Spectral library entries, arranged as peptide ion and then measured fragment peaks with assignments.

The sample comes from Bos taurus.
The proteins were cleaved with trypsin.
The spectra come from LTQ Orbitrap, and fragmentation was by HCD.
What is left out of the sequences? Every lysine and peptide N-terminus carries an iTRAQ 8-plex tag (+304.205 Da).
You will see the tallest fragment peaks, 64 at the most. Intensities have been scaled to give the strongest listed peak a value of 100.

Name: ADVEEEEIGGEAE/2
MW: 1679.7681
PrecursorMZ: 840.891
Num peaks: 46
110.070 6
110.562 4
129.065 5
143.100 9
145.100 8
147.107 8
148.059 30 y1
158.080 6
161.110 6
162.094 7
163.098 42
163.111 8
165.117 21
166.102 41
172.124 9
174.131 31
175.118 7
177.265 6
178.230 10
187.071 23 int. GE
201.086 8 y2-H2O
201.182 10
219.097 31 y2
219.192 9
241.082 9 int. EE-H2O
244.166 10
258.108 11 int. GEA
259.092 34 int. EE
305.209 10 whole tag
320.218 7
376.248 29 b1
491.275 52 b2
567.406 6
590.343 28 b3
719.383 51 b4
736.453 12
737.440 10
771.438 13
772.429 10
822.463 14
823.482 9
848.431 46 b5
977.472 56 b6
978.463 8
1106.514 100 b7
1205.586 10
Conf.: 99%

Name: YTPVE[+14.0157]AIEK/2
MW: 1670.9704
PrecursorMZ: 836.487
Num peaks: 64
110.071 7
129.102 5
131.085 6
139.086 12
141.092 15
143.100 27
145.099 30
145.111 6
147.108 17
157.097 5
160.087 6
161.110 8
162.094 8
163.097 16
163.110 19
165.117 8
166.101 17
169.133 7
174.130 16
175.118 7
178.233 7
197.129 6
201.181 89
203.183 18
205.191 16
219.191 47
221.194 6
232.111 5
260.105 6
304.227 8
305.208 45 whole tag
340.186 17 int. PVE[+14.0157]
344.160 6
411.223 24 int. PVE[+14.0157]A
440.278 32 a1
451.314 40 y1
468.271 100 b1
512.264 5
525.299 21
541.333 5
551.313 34 b2-H2O
562.347 6 y2-H2O
569.319 44 b2
580.361 26 y2
653.337 6
693.438 16 y3
733.463 16
734.464 36
737.448 6 a4
764.476 14 y4
765.438 28 b4
799.466 7
818.473 7
900.504 6
907.533 18 y5
908.508 25
979.533 25 b6
1092.616 8 b7
1103.665 35
1104.643 7
1204.688 7 y8
1239.696 5
1349.746 6
1367.766 29
Conf.: 90%